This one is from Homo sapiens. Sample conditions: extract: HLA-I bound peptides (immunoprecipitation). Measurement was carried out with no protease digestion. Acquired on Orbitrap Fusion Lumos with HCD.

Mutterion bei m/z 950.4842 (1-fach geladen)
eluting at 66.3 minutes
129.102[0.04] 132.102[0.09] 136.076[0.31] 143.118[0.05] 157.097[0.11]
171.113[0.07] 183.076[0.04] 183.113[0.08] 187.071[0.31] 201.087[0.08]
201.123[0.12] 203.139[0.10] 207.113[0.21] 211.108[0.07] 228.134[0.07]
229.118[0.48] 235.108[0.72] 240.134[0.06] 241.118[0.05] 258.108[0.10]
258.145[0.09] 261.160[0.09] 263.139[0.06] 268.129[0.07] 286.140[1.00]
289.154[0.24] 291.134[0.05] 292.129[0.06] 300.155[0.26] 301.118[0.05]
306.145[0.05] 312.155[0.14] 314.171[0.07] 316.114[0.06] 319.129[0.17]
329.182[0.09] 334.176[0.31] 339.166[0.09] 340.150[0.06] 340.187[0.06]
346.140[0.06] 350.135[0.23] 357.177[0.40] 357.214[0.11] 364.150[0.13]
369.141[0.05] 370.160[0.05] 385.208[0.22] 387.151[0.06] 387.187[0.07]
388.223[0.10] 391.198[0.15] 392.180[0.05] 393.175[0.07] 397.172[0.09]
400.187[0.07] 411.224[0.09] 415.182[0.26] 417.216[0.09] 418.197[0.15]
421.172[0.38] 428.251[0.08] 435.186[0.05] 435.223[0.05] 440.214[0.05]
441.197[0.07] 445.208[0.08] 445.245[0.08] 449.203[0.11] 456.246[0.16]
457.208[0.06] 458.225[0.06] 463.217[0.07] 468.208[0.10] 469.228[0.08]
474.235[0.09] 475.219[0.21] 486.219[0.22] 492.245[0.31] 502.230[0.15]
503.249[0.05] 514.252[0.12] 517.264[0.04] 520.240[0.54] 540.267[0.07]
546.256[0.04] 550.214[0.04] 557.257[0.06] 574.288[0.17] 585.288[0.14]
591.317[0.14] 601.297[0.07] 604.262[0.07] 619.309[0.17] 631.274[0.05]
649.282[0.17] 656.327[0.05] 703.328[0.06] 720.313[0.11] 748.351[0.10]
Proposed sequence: LNEYVEAL (favoured); or YAVGEVEAL (outside chance)
Precursor neutral mass: 949.477 Da
Marked peaks under the best match: y1 132.10; imm(Y) 136.08; y2 203.14; b2 228.13; y3-H2O 314.17; a3 329.18; b3 357.18; a4 492.25; b4-H2O 502.23; b4 520.24; a5 591.32; b5-H2O 601.30; b5 619.31; b6 748.35